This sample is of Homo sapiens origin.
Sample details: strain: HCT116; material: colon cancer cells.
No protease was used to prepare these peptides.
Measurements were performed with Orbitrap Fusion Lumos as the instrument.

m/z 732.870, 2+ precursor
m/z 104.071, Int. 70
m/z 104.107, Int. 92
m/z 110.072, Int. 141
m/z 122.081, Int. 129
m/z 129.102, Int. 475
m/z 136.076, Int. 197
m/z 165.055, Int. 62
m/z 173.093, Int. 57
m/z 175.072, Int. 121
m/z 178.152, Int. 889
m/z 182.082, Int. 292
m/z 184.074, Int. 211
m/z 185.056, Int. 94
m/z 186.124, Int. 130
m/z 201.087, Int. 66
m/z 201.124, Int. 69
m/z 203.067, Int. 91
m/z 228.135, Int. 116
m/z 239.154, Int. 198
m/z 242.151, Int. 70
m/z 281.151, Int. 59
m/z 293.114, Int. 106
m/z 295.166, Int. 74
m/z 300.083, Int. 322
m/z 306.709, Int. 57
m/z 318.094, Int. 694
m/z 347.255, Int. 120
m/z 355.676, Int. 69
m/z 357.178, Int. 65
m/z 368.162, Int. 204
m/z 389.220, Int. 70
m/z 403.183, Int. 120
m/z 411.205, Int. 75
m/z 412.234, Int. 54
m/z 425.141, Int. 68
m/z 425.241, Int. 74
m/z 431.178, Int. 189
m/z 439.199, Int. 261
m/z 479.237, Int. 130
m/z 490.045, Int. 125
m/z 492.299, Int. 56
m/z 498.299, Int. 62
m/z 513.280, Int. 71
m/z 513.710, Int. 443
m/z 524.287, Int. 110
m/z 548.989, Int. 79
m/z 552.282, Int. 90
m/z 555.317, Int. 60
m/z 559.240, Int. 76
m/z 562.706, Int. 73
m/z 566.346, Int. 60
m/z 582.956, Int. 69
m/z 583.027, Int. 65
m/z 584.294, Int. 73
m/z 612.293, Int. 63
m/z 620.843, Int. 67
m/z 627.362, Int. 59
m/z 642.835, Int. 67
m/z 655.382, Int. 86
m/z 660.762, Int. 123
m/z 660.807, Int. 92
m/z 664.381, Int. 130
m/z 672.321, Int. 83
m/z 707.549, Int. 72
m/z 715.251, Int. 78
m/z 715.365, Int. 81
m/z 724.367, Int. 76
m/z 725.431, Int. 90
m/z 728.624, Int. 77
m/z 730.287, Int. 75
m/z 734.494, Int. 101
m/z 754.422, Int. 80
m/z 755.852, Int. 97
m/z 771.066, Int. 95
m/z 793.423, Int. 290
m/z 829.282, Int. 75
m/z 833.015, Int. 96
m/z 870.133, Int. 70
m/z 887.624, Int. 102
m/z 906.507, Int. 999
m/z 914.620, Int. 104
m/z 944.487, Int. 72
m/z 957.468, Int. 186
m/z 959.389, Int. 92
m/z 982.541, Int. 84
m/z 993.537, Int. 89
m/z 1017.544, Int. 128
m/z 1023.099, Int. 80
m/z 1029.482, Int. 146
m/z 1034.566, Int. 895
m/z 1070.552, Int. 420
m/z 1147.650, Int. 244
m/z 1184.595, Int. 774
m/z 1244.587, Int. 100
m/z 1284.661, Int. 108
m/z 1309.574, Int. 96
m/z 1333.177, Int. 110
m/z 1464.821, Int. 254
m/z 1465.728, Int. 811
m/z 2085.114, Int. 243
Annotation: imm. Y (136.076) | a2 (175.072) | y1 (182.082) | b2-H2O (185.056) | b2 (203.067) | internal IN (228.135) | internal LQ (242.151) | y2 (281.151) | b3-H2O (300.083) | b3 (318.094) | internal DLQ (357.178) | a4 (403.183) | b4 (431.178) | b8++ (479.237) | internal ERIN (513.280) | b5 (559.240) | y5 (664.381) | b6 (672.321) | y6 (793.423) | y7 (906.507) | b8 (957.468) | y8-NH3 (1017.544) | y8 (1034.566) | b9 (1070.552) | y9 (1147.650) | b10 (1184.595)
Peptide candidates: {"DSDLQLERINVY": "99%"}
Modified residues: none
Elemental formula: C63H101N17O23
Calculated monoisotopic mass: 1463.7256 Da
Explained intensity: 42%
Bonds covered: 10 of 11
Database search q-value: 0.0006
Measured neutral mass: 1463.725 Da